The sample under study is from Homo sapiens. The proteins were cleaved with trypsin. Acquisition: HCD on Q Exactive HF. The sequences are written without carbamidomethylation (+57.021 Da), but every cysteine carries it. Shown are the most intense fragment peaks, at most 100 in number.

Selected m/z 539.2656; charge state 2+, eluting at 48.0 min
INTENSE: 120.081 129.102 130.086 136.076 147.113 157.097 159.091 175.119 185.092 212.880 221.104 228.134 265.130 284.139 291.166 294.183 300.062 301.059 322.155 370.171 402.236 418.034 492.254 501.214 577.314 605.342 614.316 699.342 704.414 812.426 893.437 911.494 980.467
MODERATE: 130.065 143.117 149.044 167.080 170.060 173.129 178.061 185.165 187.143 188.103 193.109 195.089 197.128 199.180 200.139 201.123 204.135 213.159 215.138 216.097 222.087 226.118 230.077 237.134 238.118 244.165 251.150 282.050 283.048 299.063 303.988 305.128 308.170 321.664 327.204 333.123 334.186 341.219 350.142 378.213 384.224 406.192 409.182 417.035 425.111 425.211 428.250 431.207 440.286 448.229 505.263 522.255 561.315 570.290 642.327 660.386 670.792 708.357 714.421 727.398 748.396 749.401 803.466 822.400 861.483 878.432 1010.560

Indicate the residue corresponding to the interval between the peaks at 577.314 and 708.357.
The gap is 131.043, which matches methionine (M), residue mass 131.040.

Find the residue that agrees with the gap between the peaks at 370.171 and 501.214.
The distance between the peaks is 131.043, which fits the residue mass of methionine (M), 131.040.

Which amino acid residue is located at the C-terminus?
Lysine (K).

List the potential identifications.
PSANMPWFK, 99%

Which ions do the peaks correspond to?
120.081 (F immonium), 129.102 (y1-H2O), 130.086 (y1-NH3), 147.113 (y1), 157.097 (a2), 159.091 (W immonium), 167.080 (b2-H2O), 185.092 (b2), 228.134 (a3), 238.118 (b3-H2O), 294.183 (y2), 370.171 (b4), 431.207 (int(PWF)), 501.214 (b5), 577.314 (y4), 708.357 (y5), 822.400 (y6), 893.437 (y7), 980.467 (y8)

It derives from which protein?
Elongation factor 1-alpha 1 (EEF1A1, P68104), residues 204 to 212; the same sequence is also encoded elsewhere (other genes: 1).

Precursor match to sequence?
Calculation gives m/z 539.2629, hence an error of +4.9 ppm.

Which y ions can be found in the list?
y1, y2, y4, y5, y6, y7 and y8.